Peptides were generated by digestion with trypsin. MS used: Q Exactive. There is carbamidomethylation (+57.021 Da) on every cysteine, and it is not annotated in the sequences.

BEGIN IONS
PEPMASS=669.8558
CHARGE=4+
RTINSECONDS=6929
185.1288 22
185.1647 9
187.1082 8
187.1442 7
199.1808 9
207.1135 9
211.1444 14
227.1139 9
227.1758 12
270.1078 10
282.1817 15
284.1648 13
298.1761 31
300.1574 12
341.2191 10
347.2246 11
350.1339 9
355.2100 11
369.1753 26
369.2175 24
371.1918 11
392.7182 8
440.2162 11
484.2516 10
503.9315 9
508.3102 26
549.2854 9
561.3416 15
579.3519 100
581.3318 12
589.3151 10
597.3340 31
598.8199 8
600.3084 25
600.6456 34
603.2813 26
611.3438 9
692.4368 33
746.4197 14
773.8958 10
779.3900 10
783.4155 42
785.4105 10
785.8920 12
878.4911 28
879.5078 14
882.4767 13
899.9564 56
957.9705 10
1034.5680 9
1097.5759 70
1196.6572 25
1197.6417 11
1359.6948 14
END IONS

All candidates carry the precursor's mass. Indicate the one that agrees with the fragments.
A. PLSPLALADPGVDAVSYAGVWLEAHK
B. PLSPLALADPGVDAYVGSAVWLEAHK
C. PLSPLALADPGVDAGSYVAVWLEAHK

B. The number of matched b and y ions is 14 for A, 18 for B and 14 for C.

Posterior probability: 99%
Matched peaks:
355.2100  y(3)
484.2516  y(4)
597.3340  y(5)
783.4155  y(6)
882.4767  y(7)
1097.5759  y(10)
549.2854  y(10)^2
1196.6572  y(11)
598.8199  y(11)^2
1359.6948  y(12)
899.9564  y(17)^2
600.3084  y(17)^3
211.1444  b(2)
298.1761  b(3)
508.3102  b(5)
579.3519  b(6)
692.4368  b(7)
878.4911  b(9)
561.3416  b(6)-H2O
185.1288  internal-LA
270.1078  internal-DPG
282.1817  internal-PLA
300.1574  internal-LAD
350.1339  internal-DAY
369.1753  internal-DPGV
371.1918  internal-ALAD
440.2162  internal-PGVDA
581.3318  internal-PLALAD
603.2813  internal-PGVDAY
600.6456  y(17)^3 M+1